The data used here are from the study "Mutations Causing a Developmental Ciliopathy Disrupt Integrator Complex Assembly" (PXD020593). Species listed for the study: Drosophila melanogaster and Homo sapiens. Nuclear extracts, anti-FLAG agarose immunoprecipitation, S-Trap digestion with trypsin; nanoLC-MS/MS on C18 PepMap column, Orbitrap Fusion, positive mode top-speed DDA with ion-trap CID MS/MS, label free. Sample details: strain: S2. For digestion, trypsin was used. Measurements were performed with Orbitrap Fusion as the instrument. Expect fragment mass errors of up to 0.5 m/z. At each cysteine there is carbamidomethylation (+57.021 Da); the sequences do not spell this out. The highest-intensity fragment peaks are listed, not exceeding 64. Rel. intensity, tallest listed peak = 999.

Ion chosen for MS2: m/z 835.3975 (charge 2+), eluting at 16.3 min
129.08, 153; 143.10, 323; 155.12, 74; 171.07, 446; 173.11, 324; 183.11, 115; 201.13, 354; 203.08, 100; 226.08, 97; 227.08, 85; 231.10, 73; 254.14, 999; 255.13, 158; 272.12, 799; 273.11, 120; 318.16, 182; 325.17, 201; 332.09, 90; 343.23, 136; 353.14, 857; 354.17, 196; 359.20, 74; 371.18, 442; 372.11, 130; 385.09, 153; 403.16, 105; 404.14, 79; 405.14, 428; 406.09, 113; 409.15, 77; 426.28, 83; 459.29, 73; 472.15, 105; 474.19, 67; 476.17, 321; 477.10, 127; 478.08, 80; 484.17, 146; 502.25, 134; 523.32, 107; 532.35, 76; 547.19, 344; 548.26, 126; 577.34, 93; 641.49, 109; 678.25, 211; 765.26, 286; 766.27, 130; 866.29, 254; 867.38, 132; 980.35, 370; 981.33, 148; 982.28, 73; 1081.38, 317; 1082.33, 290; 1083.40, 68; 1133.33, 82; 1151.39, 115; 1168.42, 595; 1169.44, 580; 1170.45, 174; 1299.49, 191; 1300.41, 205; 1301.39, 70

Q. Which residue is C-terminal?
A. Residue: lysine (K).

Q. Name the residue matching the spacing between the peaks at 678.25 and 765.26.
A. That is a gap of 87.01, so it matches serine (S) (residue mass 87.03).

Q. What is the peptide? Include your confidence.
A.
* AVTVMSTNTSMAASGNK | 0.99

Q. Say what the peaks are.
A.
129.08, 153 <y1-H2O>; 143.10, 323 <a2>; 155.12, 74 <unknown>; 171.07, 446 <b2>; 173.11, 324 <unknown>; 183.11, 115 <unknown>; 201.13, 354 <unknown>; 203.08, 100 <unknown>; 226.08, 97 <unknown>; 227.08, 85 <unknown>; 231.10, 73 <unknown>; 254.14, 999 <b3-H2O>; 255.13, 158 <unknown>; 272.12, 799 <b3>; 273.11, 120 <unknown>; 318.16, 182 <y3>; 325.17, 201 <unknown>; 332.09, 90 <unknown>; 343.23, 136 <a4>; 353.14, 857 <b4-H2O>; 354.17, 196 <b4-H2O isotope>; 359.20, 74 <unknown>; 371.18, 442 <b4>; 372.11, 130 <b4 isotope>; 385.09, 153 <unknown>; 403.16, 105 <unknown>; 404.14, 79 <unknown>; 405.14, 428 <y4>; 406.09, 113 <y4 isotope>; 409.15, 77 <unknown>; 426.28, 83 <unknown>; 459.29, 73 <y5-NH3>; 472.15, 105 <unknown>; 474.19, 67 <a5>; 476.17, 321 <y5>; 477.10, 127 <y5 isotope>; 478.08, 80 <unknown>; 484.17, 146 <b5-H2O>; 502.25, 134 <b5>; 523.32, 107 <unknown>; 532.35, 76 <y11-H2O 2+>; 547.19, 344 <y6>; 548.26, 126 <y6 isotope>; 577.34, 93 <unknown>; 641.49, 109 <unknown>; 678.25, 211 <y7>; 765.26, 286 <y8>; 766.27, 130 <y8 isotope>; 866.29, 254 <y9>; 867.38, 132 <y9 isotope>; 980.35, 370 <y10>; 981.33, 148 <y10 isotope>; 982.28, 73 <unknown>; 1081.38, 317 <y11>; 1082.33, 290 <unknown>; 1083.40, 68 <unknown>; 1133.33, 82 <unknown>; 1151.39, 115 <y12-NH3>; 1168.42, 595 <y12>; 1169.44, 580 <unknown>; 1170.45, 174 <unknown>; 1299.49, 191 <y13>; 1300.41, 205 <unknown>; 1301.39, 70 <unknown>

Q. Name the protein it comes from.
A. Host cell factor (Hcf, Q9V4C8, Drosophila melanogaster), residues 918 to 934.

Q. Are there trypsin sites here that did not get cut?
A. Zero.

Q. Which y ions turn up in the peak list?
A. y3, y4, y5, y6, y7, y8, y9, y10, y11, y12 and y13.